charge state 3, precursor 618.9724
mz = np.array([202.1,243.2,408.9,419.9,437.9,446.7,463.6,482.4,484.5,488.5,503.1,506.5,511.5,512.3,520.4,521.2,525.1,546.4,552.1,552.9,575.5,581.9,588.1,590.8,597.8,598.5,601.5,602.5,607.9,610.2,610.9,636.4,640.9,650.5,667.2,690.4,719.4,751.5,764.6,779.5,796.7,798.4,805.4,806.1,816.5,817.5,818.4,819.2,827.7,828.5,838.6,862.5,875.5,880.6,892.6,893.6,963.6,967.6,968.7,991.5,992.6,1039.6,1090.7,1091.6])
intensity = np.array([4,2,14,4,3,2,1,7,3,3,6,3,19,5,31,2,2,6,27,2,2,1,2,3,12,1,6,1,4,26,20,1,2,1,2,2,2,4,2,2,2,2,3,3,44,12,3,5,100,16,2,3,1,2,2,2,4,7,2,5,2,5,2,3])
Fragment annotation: y(8)+ 816.5, y(8)++ 408.9, y(9)+ +M(ox) 963.6, y(9)++ 482.4, y(10)+ +Q 1091.6, y(12)++ +GA 610.2, y(13)++ +I 667.2, y(16)++ +PSH 827.7, y(16)+++ 552.1, b(2)+ +SN 202.1, b(9)+ 892.6, b(9)++ 446.7, b(10)+ +M(ox) 1039.6, b(10)++ 520.4, b(12)++ +PG 597.8, b(13)++ +S 640.9, b(14)++ +V 690.4, b(16)++ +TE 805.4, b(10)-H2O++ 511.5, y(8)+ isotope 817.5, b(9)+ isotope 893.6
Candidate sequences:
- SNPSHIGAQM(ox)PGSVTEVK [confident]
PTMs: oxidation on M10
Intensity explained: 68%
Source protein: Pyruvate carboxylase (pycA, A0A0H3JRU9)
Residues: 1075-1092
Species: Staphylococcus aureus
Order not shown by the fragments: S1-N2, P3-H5, G7-A8, P11-G12, T15-E16, V17-K18

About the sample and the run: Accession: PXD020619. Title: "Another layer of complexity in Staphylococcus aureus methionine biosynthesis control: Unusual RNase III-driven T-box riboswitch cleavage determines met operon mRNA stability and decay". Sample species: Staphylococcus aureus subsp. aureus str. Newman. Conditions of this sample: strain: Newman; material: cells; medium: chemically defined medium without methionine; treatment: methionine addition after methionine deprivation; dose: 10 mM methionine; time: 60 min after methionine addition; method: Orbitrap Elite, label-free. Digestion was done with trypsin. Fragmentation was done with CID. Low-resolution MS/MS; allow 0.5 m/z on fragment masses.